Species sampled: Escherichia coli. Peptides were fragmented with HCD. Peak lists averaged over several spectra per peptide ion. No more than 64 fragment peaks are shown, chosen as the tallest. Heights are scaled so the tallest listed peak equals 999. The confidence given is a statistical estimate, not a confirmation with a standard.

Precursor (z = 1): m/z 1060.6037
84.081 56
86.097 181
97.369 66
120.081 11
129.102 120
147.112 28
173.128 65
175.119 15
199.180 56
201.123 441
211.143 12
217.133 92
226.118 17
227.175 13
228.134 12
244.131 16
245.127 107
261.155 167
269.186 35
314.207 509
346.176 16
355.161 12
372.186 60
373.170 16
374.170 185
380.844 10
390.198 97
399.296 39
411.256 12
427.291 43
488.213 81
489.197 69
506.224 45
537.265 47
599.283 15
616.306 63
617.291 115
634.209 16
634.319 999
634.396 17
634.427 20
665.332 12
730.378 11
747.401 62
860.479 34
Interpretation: TVLIPFENK
Estimated confidence: near certain, 99%
Next best: none in contention
Formula: C50H81N11O14; Bond coverage: 7 of 8; Protein: Lon protease (lon, P0A9M0); Order taken from the database: T1-V2
Assigned peaks: 634.319: y5+ | 314.207: b3+ | 201.123: b2+ | 374.170: internal PFE | 86.097: L/I immonium | 261.155: y2+ | 129.102: y1-H2O+ | 617.291: y5-NH3+ | 245.127: internal PF | 390.198: y3+ | 217.133: internal PF-CO | 488.213: internal PFEN | 173.128: a2+ | 616.306: y5-H2O+ | 747.401: y6+ | 372.186: y3-H2O+ | 199.180: internal LI-CO | 84.081: K-NH3 immonium | 537.265: y4+ | 427.291: b4+ | 399.296: a4+ | 860.479: y7+ | 147.112: y1+ | 227.175: internal LI | 211.143: internal IP | 120.081: F immonium | 730.378: y6-NH3+